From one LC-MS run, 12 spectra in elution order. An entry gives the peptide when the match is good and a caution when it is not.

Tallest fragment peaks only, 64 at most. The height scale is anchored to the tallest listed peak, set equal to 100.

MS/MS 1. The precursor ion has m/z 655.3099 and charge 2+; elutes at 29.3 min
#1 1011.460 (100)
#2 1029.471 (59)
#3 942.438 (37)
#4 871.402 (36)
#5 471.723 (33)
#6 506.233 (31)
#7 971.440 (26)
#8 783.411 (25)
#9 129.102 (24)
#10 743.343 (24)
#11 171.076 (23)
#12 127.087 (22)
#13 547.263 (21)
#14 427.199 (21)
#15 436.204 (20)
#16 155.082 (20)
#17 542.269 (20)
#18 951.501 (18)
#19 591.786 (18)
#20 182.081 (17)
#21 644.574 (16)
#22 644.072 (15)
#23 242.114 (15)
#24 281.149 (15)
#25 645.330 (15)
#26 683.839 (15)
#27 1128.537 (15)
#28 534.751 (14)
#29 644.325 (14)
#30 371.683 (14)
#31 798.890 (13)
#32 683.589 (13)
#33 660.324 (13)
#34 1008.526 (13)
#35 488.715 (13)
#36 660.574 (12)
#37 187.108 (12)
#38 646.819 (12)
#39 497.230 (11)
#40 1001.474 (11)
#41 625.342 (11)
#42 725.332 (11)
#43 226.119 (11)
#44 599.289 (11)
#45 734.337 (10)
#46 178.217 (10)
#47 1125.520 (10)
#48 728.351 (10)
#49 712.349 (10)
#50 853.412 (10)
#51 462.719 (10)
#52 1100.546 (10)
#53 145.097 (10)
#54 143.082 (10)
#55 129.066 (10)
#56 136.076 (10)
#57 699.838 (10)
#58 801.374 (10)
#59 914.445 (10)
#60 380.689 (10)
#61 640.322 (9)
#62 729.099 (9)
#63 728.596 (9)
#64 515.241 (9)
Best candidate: RQQEGGSQASVY
How sure: firm, 98%
Modified residues: none; Molecular formula: C53H84N18O21; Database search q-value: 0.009; Residues whose order the peaks leave open: R1-E4, G6-S7
Assignments:
1011.460  b(10)-H2O+
1029.471  b(10)+
942.438  b(9)+
871.402  b(8)+
471.723  b(9)++
506.233  b(10)-H2O++
743.343  b(7)+
427.199  b(8)-H2O++
436.204  b(8)++
542.269  b(4)+
182.081  y(1)+
281.149  y(2)+
1128.537  b(11)+
187.108  int. SV
1001.474  a(10)+
725.332  b(7)-H2O+
599.289  b(5)+
462.719  b(9)-H2O++
1100.546  a(11)+
136.076  immonium Y
914.445  a(9)+
515.241  b(10)++

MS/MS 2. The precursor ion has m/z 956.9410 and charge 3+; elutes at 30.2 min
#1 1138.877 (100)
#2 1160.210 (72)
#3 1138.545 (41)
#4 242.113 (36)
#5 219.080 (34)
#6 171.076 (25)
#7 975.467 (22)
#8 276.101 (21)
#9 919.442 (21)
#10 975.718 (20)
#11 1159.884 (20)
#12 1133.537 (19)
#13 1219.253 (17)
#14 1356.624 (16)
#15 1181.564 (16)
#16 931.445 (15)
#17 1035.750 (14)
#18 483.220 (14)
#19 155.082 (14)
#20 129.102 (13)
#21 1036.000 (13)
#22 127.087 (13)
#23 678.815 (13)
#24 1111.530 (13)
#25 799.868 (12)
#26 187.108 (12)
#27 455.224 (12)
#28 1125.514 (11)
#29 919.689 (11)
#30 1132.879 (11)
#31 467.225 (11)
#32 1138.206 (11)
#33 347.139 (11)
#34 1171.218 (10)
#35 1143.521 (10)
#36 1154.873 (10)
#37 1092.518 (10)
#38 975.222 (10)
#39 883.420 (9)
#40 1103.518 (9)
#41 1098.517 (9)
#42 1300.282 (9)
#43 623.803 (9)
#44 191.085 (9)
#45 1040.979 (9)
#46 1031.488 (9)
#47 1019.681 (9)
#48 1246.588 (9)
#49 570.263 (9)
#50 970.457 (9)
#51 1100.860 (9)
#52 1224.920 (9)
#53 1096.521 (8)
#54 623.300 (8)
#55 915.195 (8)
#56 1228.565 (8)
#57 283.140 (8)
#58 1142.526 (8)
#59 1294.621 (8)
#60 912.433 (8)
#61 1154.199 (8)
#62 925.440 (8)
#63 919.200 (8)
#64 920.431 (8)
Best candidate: no confident match

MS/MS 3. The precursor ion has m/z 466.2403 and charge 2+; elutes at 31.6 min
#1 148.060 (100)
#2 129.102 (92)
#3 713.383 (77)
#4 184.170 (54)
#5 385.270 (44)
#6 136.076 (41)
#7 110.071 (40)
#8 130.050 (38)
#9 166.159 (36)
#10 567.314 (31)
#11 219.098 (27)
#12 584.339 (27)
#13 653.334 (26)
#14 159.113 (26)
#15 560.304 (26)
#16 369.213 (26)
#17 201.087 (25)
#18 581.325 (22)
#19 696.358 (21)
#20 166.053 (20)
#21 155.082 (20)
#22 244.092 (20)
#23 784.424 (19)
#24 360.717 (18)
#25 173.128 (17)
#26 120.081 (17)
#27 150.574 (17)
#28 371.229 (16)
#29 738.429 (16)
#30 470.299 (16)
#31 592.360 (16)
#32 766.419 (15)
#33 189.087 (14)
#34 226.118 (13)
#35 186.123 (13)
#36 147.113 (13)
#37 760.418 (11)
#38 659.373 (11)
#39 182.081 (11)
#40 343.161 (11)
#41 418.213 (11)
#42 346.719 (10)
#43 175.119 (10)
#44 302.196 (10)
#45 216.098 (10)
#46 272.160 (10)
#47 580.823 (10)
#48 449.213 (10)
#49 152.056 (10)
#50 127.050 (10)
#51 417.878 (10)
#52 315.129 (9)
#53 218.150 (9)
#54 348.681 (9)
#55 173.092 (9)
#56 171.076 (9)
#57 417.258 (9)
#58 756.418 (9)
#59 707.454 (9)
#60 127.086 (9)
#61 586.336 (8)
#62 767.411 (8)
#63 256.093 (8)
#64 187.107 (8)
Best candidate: KLEVNEAE
How sure: good, 90%
Modified residues: none; Molecular formula: C39H66N10O16; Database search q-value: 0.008; Residues whose order the peaks leave open: K1-E3
Assignments:
148.060  y(1)+
713.383  b(6)+
130.050  y(1)-H2O+
567.314  b(5)-NH3+
219.098  y(2)+
584.339  b(5)+
201.087  y(2)-H2O+
696.358  b(6)-NH3+
784.424  b(7)+
371.229  b(3)+
470.299  b(4)+
343.161  int. EVN
315.129  int. NEA
348.681  b(6)-NH3++

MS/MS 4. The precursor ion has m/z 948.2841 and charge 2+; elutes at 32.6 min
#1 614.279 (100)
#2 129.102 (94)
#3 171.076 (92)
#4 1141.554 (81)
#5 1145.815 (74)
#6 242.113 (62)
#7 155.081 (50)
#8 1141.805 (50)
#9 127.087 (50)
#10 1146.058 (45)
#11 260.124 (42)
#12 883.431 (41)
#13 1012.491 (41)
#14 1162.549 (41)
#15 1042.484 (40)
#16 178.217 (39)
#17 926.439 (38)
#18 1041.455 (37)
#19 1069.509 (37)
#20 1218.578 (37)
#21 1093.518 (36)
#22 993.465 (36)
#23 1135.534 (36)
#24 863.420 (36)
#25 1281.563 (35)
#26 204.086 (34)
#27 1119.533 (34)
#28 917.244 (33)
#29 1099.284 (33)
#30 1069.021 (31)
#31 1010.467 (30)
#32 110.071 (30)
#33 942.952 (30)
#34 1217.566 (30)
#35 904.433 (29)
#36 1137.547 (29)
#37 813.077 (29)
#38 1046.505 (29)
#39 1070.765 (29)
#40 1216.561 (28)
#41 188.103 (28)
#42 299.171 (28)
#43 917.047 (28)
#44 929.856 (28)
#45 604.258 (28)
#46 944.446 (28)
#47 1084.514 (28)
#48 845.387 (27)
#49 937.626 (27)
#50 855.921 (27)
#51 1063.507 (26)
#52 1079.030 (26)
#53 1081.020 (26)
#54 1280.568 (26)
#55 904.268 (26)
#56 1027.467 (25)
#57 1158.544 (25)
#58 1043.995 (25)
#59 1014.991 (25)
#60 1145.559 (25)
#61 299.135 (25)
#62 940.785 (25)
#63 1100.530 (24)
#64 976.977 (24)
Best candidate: not identified

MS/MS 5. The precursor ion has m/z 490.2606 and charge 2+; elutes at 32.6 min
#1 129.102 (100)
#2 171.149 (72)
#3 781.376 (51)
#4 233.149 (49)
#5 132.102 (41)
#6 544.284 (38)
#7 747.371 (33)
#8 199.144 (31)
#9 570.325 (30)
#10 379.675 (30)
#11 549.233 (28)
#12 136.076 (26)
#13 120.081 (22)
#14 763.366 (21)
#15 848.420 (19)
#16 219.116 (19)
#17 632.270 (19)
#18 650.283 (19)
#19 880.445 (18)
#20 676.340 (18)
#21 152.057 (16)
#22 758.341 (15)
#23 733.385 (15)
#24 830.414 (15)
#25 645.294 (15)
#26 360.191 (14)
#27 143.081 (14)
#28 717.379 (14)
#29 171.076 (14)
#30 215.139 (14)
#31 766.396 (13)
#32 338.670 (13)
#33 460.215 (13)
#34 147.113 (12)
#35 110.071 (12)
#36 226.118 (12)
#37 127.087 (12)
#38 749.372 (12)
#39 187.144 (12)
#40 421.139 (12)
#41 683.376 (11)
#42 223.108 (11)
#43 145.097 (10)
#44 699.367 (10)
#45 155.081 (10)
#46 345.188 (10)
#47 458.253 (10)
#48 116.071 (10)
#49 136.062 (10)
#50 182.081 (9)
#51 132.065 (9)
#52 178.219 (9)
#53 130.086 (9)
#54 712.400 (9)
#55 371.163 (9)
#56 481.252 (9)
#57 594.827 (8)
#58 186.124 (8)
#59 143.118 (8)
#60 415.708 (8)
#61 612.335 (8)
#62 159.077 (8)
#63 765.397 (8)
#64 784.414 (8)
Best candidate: VVKSM(+15.99)DATL
How sure: good, 85%
Lower-ranked matches: something else (speculative, 15%)
Modified residues: oxidation on M5; Molecular formula: C41H74N10O15S; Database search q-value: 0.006; Residues whose order the peaks leave open: K3-D6
Assignments:
171.149  a(2)+
781.376  y(7)+
233.149  y(2)+
132.102  y(1)+
544.284  b(5)-NH3+
747.371  b(7)+
199.144  b(2)+
763.366  y(7)-H2O+
848.420  b(8)+
880.445  y(8)+
676.340  b(6)+
830.414  b(8)-H2O+
717.379  y(7)-CH4SO+
215.139  y(2)-H2O+
338.670  b(6)++
421.139  int. SM(+15.99)DA
683.376  b(7)-CH4SO+
481.252  parent-H2O++
415.708  b(8)-H2O++
612.335  b(6)-CH4SO+

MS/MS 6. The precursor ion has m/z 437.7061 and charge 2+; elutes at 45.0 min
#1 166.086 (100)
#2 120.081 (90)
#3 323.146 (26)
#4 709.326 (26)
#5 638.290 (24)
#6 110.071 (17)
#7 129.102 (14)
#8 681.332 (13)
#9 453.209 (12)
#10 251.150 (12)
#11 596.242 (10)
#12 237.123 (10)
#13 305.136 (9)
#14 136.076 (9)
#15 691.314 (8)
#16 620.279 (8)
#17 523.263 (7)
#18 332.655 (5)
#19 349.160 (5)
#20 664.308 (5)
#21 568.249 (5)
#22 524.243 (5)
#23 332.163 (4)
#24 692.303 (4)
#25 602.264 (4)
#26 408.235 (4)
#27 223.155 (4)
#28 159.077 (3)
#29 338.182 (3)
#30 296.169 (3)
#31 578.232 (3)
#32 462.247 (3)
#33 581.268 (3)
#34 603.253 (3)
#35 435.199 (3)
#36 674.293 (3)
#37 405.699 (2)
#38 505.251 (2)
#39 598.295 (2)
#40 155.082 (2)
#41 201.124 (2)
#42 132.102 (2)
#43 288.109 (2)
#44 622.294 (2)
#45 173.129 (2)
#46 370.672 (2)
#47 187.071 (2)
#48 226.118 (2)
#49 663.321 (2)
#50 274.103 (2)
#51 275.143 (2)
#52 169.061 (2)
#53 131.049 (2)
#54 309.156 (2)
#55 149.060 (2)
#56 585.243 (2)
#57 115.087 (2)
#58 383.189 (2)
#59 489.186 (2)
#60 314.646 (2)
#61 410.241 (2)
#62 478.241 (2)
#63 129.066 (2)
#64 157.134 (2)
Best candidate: no confident match

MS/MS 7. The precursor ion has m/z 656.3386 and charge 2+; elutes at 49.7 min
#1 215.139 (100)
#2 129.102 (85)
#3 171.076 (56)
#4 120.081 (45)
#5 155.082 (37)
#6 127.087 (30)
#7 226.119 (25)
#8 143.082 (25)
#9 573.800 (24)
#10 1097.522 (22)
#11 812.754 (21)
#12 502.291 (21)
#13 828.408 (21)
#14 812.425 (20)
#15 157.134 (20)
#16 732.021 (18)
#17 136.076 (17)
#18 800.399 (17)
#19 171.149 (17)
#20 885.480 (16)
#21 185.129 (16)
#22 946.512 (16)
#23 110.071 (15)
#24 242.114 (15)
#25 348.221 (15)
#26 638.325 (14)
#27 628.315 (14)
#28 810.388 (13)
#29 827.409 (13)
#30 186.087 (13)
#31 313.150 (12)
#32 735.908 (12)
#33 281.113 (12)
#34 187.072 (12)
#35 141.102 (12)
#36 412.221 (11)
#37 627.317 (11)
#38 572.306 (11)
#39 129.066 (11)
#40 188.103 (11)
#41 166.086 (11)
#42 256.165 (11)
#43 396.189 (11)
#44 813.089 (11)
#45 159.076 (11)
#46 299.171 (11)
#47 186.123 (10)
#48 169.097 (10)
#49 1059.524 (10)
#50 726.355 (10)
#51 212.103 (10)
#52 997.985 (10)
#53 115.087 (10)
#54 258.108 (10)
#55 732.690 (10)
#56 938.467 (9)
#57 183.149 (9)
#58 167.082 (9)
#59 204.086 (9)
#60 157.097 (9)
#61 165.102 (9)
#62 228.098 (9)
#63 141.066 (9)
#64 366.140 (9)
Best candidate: no reliable match

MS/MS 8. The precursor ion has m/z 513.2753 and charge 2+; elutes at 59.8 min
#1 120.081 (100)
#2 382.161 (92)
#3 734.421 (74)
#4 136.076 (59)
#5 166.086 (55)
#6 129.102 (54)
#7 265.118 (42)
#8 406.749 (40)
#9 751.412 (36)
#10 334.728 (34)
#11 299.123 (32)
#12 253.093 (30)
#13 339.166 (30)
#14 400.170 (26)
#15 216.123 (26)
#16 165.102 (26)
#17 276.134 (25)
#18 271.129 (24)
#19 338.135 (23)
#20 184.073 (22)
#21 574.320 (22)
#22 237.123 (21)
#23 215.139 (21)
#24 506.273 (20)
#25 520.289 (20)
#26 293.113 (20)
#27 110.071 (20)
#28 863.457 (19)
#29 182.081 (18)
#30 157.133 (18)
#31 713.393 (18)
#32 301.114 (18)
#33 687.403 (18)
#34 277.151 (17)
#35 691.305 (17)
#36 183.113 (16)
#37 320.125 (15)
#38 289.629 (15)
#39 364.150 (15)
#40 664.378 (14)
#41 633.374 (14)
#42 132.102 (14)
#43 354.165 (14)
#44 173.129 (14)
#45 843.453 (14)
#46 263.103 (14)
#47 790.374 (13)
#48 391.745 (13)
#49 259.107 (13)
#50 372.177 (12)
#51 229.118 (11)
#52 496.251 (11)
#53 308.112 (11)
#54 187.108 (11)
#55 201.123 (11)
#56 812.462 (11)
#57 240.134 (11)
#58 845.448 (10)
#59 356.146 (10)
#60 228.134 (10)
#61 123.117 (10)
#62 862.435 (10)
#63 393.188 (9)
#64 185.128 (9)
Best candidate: none found

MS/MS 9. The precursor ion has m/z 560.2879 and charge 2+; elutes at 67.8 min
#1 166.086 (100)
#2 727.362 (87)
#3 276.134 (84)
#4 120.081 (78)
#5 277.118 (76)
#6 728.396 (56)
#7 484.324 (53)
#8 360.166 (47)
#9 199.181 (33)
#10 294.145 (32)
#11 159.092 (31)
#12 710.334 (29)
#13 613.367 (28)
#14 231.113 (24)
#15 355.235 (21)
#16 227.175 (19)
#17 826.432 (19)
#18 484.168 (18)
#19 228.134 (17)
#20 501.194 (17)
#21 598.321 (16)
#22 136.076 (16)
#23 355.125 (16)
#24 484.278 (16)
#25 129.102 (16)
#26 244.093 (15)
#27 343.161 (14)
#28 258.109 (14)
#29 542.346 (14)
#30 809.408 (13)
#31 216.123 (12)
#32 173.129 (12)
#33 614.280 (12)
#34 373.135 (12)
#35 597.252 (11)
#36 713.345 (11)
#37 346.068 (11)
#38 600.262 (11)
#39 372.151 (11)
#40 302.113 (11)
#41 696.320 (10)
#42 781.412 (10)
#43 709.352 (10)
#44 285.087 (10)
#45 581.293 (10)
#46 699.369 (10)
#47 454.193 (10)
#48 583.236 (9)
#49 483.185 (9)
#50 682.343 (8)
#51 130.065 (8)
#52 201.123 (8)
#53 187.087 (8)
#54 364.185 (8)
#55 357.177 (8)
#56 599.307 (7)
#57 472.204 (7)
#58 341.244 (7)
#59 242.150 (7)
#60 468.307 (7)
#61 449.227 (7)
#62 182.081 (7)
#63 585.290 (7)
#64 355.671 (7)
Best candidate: QLDENLIQF
How sure: good, 95%
Modified residues: none; Molecular formula: C50H78N12O17; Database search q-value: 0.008; Residues whose order the peaks leave open: Q1-L2, E4-N5
Assignments:
166.086  y(1)+
276.134  y(2)-H2O+
120.081  immonium F
277.118  y(2)-NH3+
294.145  y(2)+
826.432  b(7)+
809.408  b(7)-NH3+
713.345  b(6)+
600.262  b(5)+
696.320  b(6)-NH3+
583.236  b(5)-NH3+
357.177  b(3)+
472.204  int. LDEN
242.150  b(2)+
Probably mixed in: LLQENEVQF [z=2] - b(2)+ 227.175, b(3)+ 355.235, b(4)+ 484.278, b(5)+ 598.321, b(6)+ 727.362

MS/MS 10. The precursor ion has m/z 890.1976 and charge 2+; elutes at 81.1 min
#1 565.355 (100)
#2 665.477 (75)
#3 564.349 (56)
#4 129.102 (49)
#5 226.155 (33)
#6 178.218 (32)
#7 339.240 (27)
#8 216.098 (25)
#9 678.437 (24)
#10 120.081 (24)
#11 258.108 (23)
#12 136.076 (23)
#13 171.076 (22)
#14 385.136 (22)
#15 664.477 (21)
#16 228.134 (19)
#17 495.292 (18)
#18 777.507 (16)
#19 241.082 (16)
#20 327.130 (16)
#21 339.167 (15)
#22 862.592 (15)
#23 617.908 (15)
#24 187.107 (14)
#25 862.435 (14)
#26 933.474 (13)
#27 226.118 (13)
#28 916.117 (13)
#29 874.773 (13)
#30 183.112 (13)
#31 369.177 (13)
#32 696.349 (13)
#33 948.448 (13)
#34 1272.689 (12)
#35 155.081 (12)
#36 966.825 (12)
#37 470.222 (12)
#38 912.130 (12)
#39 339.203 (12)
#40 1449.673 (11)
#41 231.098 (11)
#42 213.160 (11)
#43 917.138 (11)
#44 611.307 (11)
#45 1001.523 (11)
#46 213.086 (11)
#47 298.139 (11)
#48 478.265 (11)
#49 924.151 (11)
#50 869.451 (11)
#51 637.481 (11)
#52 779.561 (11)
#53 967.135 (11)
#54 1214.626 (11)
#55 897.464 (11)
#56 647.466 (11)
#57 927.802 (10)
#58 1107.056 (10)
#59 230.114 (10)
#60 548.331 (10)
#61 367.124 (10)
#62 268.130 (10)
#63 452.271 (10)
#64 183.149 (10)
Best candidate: no confident match

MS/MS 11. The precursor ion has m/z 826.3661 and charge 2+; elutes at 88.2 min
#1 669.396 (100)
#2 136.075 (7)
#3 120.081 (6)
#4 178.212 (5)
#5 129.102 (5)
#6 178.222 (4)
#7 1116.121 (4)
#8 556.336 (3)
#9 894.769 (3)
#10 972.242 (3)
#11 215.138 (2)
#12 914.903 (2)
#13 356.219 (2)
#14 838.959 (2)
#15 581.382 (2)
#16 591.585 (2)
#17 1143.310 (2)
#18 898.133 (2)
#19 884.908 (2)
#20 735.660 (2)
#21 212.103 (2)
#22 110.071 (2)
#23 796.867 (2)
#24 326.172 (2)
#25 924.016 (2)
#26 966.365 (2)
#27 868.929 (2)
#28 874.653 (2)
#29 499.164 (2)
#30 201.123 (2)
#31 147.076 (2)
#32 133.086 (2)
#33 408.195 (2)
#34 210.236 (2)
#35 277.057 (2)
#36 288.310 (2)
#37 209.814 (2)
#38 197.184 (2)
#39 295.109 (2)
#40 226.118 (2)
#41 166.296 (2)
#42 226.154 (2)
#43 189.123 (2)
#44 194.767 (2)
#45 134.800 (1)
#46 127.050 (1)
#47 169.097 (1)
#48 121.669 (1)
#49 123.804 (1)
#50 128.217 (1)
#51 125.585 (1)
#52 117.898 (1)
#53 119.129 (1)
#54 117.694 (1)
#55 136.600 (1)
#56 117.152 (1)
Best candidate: no confident match

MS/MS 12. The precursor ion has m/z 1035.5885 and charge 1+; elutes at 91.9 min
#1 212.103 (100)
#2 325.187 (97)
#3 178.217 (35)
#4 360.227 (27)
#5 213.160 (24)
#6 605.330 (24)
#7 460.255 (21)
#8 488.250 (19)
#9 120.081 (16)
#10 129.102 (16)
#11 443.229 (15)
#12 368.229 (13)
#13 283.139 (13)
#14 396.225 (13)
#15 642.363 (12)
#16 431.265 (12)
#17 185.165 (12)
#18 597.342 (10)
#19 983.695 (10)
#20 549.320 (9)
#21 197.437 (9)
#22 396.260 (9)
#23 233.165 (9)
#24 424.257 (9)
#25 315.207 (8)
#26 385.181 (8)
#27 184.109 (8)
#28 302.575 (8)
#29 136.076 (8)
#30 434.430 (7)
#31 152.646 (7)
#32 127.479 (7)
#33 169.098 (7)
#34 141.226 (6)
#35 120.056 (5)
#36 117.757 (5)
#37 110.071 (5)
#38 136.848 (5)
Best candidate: VLFAPNIYV
How sure: good, 90%
Modified residues: none; Molecular formula: C52H78N10O12; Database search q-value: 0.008; Residues whose order the peaks leave open: V1-L2, P5-N6, I7-V9
Assignments:
325.187  int. PNI
360.227  b(3)+
213.160  b(2)+
605.330  y(5)+
488.250  int. PNIY
120.081  immonium F
283.139  int. APN
396.225  int. APNI
642.363  b(6)+
431.265  b(4)+
185.165  a(2)+
136.076  immonium Y

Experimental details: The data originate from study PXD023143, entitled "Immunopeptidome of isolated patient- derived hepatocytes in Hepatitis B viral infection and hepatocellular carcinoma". Sample species: Homo sapiens. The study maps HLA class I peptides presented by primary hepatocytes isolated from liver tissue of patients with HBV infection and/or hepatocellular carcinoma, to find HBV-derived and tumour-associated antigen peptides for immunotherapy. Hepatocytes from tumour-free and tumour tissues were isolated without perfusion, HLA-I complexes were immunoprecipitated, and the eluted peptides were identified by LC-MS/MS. No protease digestion was performed before the peptides were measured. MS instrument: Orbitrap Fusion Lumos | fragmentation: HCD.